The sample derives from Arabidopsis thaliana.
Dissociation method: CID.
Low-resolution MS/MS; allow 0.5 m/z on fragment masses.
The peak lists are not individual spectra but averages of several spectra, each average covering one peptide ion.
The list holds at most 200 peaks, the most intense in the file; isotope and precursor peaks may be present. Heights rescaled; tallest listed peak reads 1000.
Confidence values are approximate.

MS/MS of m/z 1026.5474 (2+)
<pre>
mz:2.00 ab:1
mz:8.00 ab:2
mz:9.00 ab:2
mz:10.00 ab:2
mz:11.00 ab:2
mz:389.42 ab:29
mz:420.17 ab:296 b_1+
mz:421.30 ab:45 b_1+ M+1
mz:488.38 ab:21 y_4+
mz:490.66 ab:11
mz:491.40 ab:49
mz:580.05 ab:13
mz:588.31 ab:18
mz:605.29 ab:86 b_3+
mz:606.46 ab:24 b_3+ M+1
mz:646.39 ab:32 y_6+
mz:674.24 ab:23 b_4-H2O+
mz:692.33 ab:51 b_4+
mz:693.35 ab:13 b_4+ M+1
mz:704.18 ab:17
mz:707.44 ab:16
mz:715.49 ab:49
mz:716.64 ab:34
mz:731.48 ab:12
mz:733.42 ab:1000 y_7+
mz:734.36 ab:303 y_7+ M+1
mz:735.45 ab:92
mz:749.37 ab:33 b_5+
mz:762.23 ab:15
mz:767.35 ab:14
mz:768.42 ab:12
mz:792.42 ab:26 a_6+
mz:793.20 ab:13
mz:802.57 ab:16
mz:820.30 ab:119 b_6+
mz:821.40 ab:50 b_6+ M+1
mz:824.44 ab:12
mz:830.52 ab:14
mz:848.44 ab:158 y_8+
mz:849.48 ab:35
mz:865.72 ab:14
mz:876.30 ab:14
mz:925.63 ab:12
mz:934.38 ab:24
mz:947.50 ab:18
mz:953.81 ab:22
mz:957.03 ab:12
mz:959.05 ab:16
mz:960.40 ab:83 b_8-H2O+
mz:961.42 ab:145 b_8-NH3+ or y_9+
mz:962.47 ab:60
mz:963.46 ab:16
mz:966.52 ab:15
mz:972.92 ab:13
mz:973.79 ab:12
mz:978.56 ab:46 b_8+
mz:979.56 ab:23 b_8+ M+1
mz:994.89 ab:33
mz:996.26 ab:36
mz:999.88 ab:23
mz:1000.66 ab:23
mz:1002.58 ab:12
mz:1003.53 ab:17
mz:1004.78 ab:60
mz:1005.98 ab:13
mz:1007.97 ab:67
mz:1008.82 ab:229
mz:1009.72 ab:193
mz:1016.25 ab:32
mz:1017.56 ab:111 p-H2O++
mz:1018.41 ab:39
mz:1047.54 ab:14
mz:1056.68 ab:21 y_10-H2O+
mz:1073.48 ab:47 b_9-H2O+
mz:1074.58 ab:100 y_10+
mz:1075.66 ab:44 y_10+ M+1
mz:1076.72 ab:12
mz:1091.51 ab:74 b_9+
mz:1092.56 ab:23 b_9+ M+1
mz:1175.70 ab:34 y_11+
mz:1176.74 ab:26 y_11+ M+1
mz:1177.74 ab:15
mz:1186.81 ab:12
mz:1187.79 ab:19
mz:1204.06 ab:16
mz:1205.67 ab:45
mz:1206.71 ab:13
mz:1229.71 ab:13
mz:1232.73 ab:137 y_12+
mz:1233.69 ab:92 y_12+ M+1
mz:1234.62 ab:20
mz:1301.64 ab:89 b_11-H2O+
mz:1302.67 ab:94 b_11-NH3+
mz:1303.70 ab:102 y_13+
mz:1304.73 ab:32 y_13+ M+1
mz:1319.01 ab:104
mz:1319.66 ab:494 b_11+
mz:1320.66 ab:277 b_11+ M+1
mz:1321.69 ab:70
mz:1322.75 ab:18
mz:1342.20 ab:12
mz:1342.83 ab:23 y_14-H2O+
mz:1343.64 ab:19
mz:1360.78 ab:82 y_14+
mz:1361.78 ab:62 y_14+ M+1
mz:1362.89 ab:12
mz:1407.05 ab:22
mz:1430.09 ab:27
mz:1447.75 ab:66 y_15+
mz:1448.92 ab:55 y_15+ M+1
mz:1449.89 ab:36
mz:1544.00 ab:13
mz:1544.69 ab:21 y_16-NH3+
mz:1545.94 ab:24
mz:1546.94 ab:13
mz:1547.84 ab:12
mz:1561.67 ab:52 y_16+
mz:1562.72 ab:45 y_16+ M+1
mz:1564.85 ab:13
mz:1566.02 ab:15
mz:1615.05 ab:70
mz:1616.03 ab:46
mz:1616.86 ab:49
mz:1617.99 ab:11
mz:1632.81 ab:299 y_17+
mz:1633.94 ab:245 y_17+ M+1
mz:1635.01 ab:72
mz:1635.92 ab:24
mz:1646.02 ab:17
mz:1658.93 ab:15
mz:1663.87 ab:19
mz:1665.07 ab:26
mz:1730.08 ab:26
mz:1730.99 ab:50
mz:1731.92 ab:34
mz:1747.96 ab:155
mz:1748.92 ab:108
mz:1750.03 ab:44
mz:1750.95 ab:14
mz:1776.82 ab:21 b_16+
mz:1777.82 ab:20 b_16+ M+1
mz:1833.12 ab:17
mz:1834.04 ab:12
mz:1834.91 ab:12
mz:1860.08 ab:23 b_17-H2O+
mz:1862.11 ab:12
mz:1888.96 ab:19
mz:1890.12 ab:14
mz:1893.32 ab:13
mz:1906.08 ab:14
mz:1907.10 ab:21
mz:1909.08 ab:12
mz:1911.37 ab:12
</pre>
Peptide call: (itraq8)-DANSGAGTIIDSGTVITR
Confidence: near certain, 99%
Modifications: an iTRAQ 8-plex tag on the N-terminus | Matched intensity: 64% | Backbone bonds with an ion: 14 of 17